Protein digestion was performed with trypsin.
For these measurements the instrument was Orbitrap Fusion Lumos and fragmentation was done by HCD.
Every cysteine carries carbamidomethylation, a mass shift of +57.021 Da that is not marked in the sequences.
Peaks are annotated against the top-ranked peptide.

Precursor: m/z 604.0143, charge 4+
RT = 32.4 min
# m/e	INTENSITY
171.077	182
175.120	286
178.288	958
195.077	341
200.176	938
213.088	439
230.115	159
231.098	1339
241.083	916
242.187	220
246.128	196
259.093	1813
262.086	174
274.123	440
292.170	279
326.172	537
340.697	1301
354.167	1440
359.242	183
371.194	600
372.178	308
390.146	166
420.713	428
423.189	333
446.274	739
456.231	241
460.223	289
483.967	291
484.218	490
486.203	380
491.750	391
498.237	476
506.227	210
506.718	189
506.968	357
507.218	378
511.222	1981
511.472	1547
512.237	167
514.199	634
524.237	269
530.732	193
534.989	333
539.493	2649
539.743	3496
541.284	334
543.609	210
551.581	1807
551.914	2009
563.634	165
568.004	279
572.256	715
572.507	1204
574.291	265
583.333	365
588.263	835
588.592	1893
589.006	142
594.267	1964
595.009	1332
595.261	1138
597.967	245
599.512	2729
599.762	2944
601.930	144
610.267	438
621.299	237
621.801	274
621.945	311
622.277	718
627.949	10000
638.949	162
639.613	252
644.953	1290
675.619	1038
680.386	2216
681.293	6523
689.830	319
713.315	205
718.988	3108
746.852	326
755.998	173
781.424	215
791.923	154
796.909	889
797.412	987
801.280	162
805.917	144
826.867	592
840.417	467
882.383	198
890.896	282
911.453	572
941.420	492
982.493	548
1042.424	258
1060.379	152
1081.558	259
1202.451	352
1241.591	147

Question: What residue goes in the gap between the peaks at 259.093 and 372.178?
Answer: The residue matching the gap of 113.085 is leucine or isoleucine (L/I), residue mass 113.084.

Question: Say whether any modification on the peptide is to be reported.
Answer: No, none.

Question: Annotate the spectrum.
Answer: 175.120 y1 +R | 359.242 y3 +AI | 446.274 y4 +S | 583.333 y5 +H | 292.170 y5^2 | 680.386 y6 +P | 340.697 y6^2 | 840.417 y7 +C | 420.713 y7^2 | 911.453 y8 +A | 456.231 y8^2 | 982.493 y9 +A | 491.750 y9^2 | 1081.558 y10 +V | 541.284 y10^2 | 1241.591 y11 +C | 621.299 y11^2 | 689.830 y12^2 +H | 460.223 y12^3 | 746.852 y13^2 +N | 498.237 y13^3 | 826.867 y14^2 +C | 551.581 y14^3 | 890.896 y15^2 +Q | 594.267 y15^3 | 941.420 y16^2 +T | 627.949 y16^3 | 681.293 y17^3 +C | 511.222 y17^4 | 718.988 y18^3 +L | 539.493 y18^4 | 259.093 b2 +EE | 372.178 b3 +L | 882.383 y15-NH3^2 | 241.083 b2-H2O | 354.167 b3-H2O | 514.199 b4-H2O | 231.098 a2 | 599.512 parent-H2O^4 | 599.762 parent-NH3^4 | 230.115 int. TQ | 246.128 int. LC-CO | 262.086 int. CT | 274.123 int. LC | 390.146 int. CTQ | 511.472 y17^4 isotope | 539.743 y18^4 isotope | 551.914 y14^3 isotope | 621.801 y11^2 isotope

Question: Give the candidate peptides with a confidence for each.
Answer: EELCTQCNHCVAACPHSAIR (99%)